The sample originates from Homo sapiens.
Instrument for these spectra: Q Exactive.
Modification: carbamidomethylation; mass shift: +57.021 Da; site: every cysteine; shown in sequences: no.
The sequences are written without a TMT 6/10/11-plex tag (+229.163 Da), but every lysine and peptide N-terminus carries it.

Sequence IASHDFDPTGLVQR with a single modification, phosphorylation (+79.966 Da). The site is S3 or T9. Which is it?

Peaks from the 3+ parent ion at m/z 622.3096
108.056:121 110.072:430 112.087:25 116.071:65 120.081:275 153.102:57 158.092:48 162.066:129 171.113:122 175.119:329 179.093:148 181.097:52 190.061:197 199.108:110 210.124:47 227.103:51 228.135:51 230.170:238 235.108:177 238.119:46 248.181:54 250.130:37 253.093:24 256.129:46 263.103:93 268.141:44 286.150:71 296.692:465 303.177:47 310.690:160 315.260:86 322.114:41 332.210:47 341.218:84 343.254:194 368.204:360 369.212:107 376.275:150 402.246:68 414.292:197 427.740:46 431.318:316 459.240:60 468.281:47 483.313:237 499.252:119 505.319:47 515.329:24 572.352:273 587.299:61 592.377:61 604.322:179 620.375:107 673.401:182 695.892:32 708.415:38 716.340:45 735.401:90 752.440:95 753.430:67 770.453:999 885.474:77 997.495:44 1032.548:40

There is a fit between y6 at 673.401, y7 at 770.453 and y8 at 885.474 and S3, and none between y6 at 673.401, y7 at 770.453 and y8 at 885.474 and T9. Answer: S3 (IAS(ph)HDFDPTGLVQR).

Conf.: very high, 99%
Interpreted peaks: 770.453 (y7), 110.072 (immonium H), 368.204 (b5-H3PO4++), 175.119 (y1), 120.081 (immonium F), 572.352 (y5), 230.170 (intact tag), 483.313 (b3-H3PO4), 414.292 (b2), 343.254 (b1), 673.401 (y6), 235.108 (internal DF-CO), 310.690 (b4-H3PO4++), 171.113 (internal GL), 499.252 (b7-H3PO4++), 199.108 (internal PT), 620.375 (b4-H3PO4), 369.212 (internal PTGL), 752.440 (y7-H2O), 263.103 (internal DF), 735.401 (b5-H3PO4), 315.260 (a1), 341.218 (internal LVQ), 885.474 (y8), 286.150 (y2-NH3), 402.246 (y3), 753.430 (y7-NH3), 181.097 (internal PT-H2O), 228.135 (internal VQ), 158.092 (y1-NH3), 303.177 (y2), 468.281 (internal PTGLV), 238.119 (internal PTG-H2O), 256.129 (internal PTG), 997.495 (b7-H3PO4), 1032.548 (y9), 112.087 (immonium R-NH3), 253.093 (internal HD), 515.329 (y4)